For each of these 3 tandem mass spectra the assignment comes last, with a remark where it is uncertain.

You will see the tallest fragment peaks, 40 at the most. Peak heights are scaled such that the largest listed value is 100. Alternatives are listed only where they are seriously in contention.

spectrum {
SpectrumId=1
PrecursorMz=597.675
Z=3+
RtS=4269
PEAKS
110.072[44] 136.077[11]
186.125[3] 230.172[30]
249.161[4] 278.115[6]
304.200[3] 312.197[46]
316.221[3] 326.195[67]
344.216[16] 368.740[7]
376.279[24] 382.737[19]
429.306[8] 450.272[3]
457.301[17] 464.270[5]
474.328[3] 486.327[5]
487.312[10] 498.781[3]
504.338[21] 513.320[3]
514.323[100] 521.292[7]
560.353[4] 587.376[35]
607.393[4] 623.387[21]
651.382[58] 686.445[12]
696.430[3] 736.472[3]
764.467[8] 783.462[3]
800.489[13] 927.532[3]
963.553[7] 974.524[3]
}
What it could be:
1. (tmt)-NLGHLYNM(ox)VQK(tmt) (40%)
2. (tmt)-NLGHLYNVM(ox)QK(tmt) (35%)
Peak identities (first sequence):
  110.072 imm. H
  136.077 imm. Y
  230.172 tag ion
  278.115 int. YN
  316.221 a1
  326.195 b4²⁺
  344.216 b1
  376.279 y1
  382.737 b5²⁺
  429.306 a2
  457.301 b2
  464.270 b6²⁺
  486.327 a3
  487.312 y2-NH3
  504.338 y2
  514.323 b3
  521.292 b7²⁺
  623.387 a4
  651.382 b4
  686.445 y4-CH4SO
  736.472 a5
  764.467 b5
  800.489 y5-CH4SO
  927.532 b6
  963.553 y6-CH4SO

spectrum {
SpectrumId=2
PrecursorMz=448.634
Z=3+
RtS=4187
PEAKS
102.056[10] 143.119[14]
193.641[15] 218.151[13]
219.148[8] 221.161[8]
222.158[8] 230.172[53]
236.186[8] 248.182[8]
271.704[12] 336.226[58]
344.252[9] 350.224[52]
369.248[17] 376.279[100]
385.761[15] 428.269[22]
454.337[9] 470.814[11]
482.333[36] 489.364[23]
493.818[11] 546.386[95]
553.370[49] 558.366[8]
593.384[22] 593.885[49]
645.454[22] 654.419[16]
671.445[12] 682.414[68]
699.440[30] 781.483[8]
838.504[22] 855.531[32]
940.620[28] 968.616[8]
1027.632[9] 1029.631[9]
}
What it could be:
1. (tmt)-RLAEVGIK(tmt) (99%)
Peak identities:
  102.056 imm. E
  193.641 b1²⁺
  230.172 tag ion
  350.224 b4²⁺
  376.279 y1
  428.269 b6²⁺
  482.333 b2-NH3
  489.364 y2
  546.386 y3
  553.370 b3-NH3
  645.454 y4
  671.445 a4
  682.414 b4-NH3
  699.440 b4
  781.483 b5-NH3
  838.504 b6-NH3
  855.531 b6
  940.620 a7
  968.616 b7

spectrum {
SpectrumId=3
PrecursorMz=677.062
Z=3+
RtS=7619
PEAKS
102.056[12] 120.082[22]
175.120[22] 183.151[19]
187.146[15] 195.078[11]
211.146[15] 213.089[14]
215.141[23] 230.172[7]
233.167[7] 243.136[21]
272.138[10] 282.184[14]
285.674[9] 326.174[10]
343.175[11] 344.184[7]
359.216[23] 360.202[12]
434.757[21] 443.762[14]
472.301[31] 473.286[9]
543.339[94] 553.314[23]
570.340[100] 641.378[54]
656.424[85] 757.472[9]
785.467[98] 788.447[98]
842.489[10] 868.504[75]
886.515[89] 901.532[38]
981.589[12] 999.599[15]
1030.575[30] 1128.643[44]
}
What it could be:
1. (tmt)-EIALETLEIFAPLANR (99%)
Peak identities:
  102.056 imm. E
  120.082 imm. F
  175.120 y1
  183.151 int. PL-CO
  187.146 int. TL-CO
  211.146 int. PL
  215.141 int. TL
  230.172 tag ion
  243.136 int. LE
  272.138 y2-NH3
  282.184 int. APL
  285.674 y5²⁺
  326.174 int. LET-H2O
  343.175 y3-NH3
  344.184 int. LET
  359.216 b1
  360.202 y3
  472.301 b2
  473.286 y4
  543.339 b3
  553.314 y5-NH3
  570.340 y5
  641.378 y6
  656.424 b4
  757.472 a5
  785.467 b5
  788.447 y7
  868.504 b6-H2O
  886.515 b6
  901.532 y8
  981.589 b7-H2O
  999.599 b7
  1030.575 y9
  1128.643 b8

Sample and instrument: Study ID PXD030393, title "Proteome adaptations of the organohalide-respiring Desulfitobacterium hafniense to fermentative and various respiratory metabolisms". Species sampled: Desulfitobacterium hafniense DCB-2. Protease for the digest: trypsin. Precursors were fragmented using HCD; instrument: Orbitrap Fusion Lumos.